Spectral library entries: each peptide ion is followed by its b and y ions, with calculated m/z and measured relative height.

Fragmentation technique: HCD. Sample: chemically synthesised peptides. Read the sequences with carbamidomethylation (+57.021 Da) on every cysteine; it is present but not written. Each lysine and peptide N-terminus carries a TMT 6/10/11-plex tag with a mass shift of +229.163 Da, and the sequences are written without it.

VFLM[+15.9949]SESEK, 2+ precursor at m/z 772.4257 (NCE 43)
329.24=100[b1+] 476.31=65[b2+] 376.28=40[y1+] 589.39=22[b3+] 592.35=21[y3+] 505.32=13[y2+] 808.42=12[y5+] 721.39=11[y4+]

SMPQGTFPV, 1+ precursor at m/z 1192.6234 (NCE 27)
978.49=100[b7+] 831.42=49[b6+] 745.39=39[y7+] 448.24=37[b2+] 673.35=21[b4+] 730.38=13[b5+] 876.43=6[y8+] 317.20=5[b1+] 1075.54=4[b8+] 215.14=3[y2+]
545.30=3[b3+]

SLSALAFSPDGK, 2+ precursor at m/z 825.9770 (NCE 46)
517.32=100[b3+] 317.20=96[b1+] 433.30=87[y2+] 588.36=86[b4+] 430.29=49[b2+] 701.44=43[b5+] 645.38=23[y4+] 772.48=21[b6+] 376.28=15[y1+] 732.41=11[y5+]
548.32=6[y3+] 879.48=2[y6+] 919.55=2[b7+] 950.51=1[y7+]

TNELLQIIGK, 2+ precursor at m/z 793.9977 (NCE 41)
574.30=100[b3+] 433.30=78[y2+] 687.39=76[b4+] 928.53=70[b6+] 800.47=54[b5+] 546.38=52[y3+] 376.28=27[y1+] 331.22=23[b1+] 445.26=23[b2+] 659.47=23[y4+]
1041.61=22[b7+] 787.52=21[y5+] 900.61=19[y6+] 1013.69=8[y7+] 1154.70=8[b8+] 1256.78=3[y9+] 1142.73=2[y8+] 1211.72=2[b9+]

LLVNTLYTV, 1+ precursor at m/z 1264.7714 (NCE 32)
456.34=100[b2+] 770.50=96[b5+] 555.41=82[b3+] 883.58=79[b6+] 669.45=71[b4+] 343.25=65[b1+] 1046.64=48[b7+] 1147.69=17[b8+] 219.13=1[y2+] 382.20=1[y3+]

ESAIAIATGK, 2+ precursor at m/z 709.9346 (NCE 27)
701.40=100[b5+] 605.38=83[y4+] 630.37=83[b4+] 789.50=82[y6+] 814.49=71[b6+] 718.47=61[y5+] 534.34=49[y3+] 359.21=48[b1+] 517.28=47[b3+] 433.30=35[y2+]
885.52=34[b7+] 1060.66=26[y9+] 902.59=23[y7+] 446.24=21[b2+] 986.57=18[b8+] 376.28=16[y1+] 973.62=10[y8+]

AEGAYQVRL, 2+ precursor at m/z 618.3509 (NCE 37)
558.31=100[b4+] 552.80=49[b8++] 721.37=47[b5+] 849.43=47[b6+] 301.21=32[b1+] 430.25=29[b2+] 806.45=27[y7+] 935.49=16[y8+] 487.27=13[b3+] 948.50=13[b7+]
288.20=8[y2+] 387.27=7[y3+] 515.33=5[y4+] 678.39=5[y5+] 132.10=3[y1+] 749.43=3[y6+]

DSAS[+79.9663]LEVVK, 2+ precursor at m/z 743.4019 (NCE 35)
376.28=100[y1+] 345.20=52[b1+] 475.34=44[y2+] 574.41=41[y3+] 432.23=27[b2+] 503.27=27[b3+] 816.54=25[y5+] 912.39=7[b6+] 983.54=5[y6+] 1141.61=4[y8+]

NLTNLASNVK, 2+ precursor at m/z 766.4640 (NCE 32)
376.28=100[y1+] 747.46=60[y5+] 344.21=54[b1+] 672.39=50[b4+] 676.42=49[y4+] 785.47=45[b5+] 1075.63=41[y8+] 856.51=40[b6+] 457.30=35[b2+] 943.54=32[b7+]
558.34=29[b3+] 974.58=29[y7+] 1057.58=28[b8+] 1156.65=26[b9+] 475.34=22[y2+] 1188.71=22[y9+] 589.39=20[y3+] 860.54=20[y6+] 538.32=15[y8++]

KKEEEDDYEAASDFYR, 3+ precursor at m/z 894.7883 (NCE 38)
485.25=100[y3+] 781.44=67[b7++] 175.12=56[y1+] 723.92=45[b6++] 1121.49=40[y9+] 1099.56=34[b13++] 927.49=33[b9++] 829.38=26[y7+] 1236.52=26[y10+] 862.97=20[b8++]
963.01=15[b10++] 537.37=13[b3++] 601.89=13[b4++] 587.43=12[b1+] 1254.62=10[b15++] 666.41=9[b5++] 958.43=8[y8+] 472.85=7[b2++] 687.31=7[y5+] 1351.54=7[y11+]
338.18=6[y2+] 758.35=6[y6+] 998.53=6[b11++] 600.28=5[y4+] 1042.04=4[b12++]

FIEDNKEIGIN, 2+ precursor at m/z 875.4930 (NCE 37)
667.87=100[b7++] 752.92=72[b9++] 377.24=56[b1+] 734.39=55[b4+] 724.41=38[b8++] 809.47=27[b10++] 490.32=24[b2+] 603.35=23[b6++] 619.37=20[b3+] 1016.59=15[y7+]
848.44=9[b5+] 902.55=5[y6+] 1131.62=4[y8+] 1260.66=4[y9+] 133.06=3[y1+] 1373.75=3[y10+] 1334.74=2[b7+]

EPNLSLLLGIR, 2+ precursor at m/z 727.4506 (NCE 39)
359.21=100[b1+] 175.12=36[y1+] 1095.69=29[y10+] 883.51=17[b6+] 770.42=15[b5+] 570.31=8[b3+] 996.59=8[b7+] 683.39=7[b4+] 345.22=6[y3+] 458.31=6[y4+]
288.20=3[y2+] 456.27=3[b2+] 1109.68=3[b8+] 1279.78=3[b10+]

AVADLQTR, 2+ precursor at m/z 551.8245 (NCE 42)
586.34=100[b4+] 517.31=71[y4+] 175.12=33[y1+] 301.21=28[b1+] 400.28=19[b2+] 699.42=18[b5+] 471.31=13[b3+] 802.44=9[y7+] 703.37=8[y6+] 276.17=7[y2+]
827.48=7[b6+] 404.23=4[y3+] 632.34=3[y5+]

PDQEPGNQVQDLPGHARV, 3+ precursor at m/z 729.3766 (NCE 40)
699.35=100[b4+] 636.36=60[y6+] 749.44=46[y7+] 442.25=38[b2+] 570.31=33[b3+] 992.53=31[y9+] 967.47=23[b7+] 864.47=22[y8+] 853.43=16[b6+] 1095.53=15[b8+]
539.30=10[y5+] 1091.60=10[y10+] 318.68=8[y6++] 345.22=5[y3+] 482.28=5[y4+] 241.65=3[y4++] 796.40=3[b5+] 1194.60=3[b9+] 270.16=2[y5++] 274.19=2[y2+]
1219.65=2[y11+] 1437.68=2[b11+] 375.22=1[y7++] 1487.77=1[y14+]